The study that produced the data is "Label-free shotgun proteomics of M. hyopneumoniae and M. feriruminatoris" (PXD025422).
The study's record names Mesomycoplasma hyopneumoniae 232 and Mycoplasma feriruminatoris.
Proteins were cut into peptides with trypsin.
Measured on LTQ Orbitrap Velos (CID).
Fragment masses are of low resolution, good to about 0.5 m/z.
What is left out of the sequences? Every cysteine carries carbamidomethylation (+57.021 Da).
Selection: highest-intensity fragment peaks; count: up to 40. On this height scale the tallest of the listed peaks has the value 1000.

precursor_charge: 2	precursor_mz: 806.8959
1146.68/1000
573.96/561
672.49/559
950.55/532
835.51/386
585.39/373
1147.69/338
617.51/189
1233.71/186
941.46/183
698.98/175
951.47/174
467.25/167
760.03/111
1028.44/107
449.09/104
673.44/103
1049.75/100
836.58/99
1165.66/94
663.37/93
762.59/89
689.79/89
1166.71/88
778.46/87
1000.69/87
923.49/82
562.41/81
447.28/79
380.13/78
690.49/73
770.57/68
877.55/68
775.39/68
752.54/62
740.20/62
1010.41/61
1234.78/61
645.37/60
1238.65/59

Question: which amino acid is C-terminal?
R = arginine.

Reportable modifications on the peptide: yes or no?
No, there is none to report.

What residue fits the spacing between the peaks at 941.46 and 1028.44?
With a residue mass of 87.03, serine (S) matches the gap of 86.98.

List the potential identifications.
SEYSPVDYSPIISR - 99%

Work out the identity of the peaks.
380.13 is b3, 449.09 is b4-18, 467.25 is b4, 573.96 is y10^2, 585.39 is y5, 617.51 is y11^2, 645.37 is b6-18, 663.37 is b6, 672.49 is y6, 673.44 is y6 M+1, 698.98 is y12^2, 778.46 is b7, 835.51 is y7, 836.58 is y7 M+1, 923.49 is b8-18, 941.46 is b8, 950.55 is y8, 951.47 is y8 M+1, 1010.41 is b9-18, 1028.44 is b9, 1049.75 is y9, 1146.68 is y10, 1147.69 is y10 M+1, 1233.71 is y11, 1234.78 is y11 M+1, 1238.65 is b11

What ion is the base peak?
m/z 1146.68, ion y10, the last 10 residues (PVDYSPIISR), charge 1+.

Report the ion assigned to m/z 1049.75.
The identity of the m/z 1049.75 peak is y9: the last 9 residues (VDYSPIISR), charge 1+.

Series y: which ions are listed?
y5, y6, y7, y8, y9, y10, y11 and y12.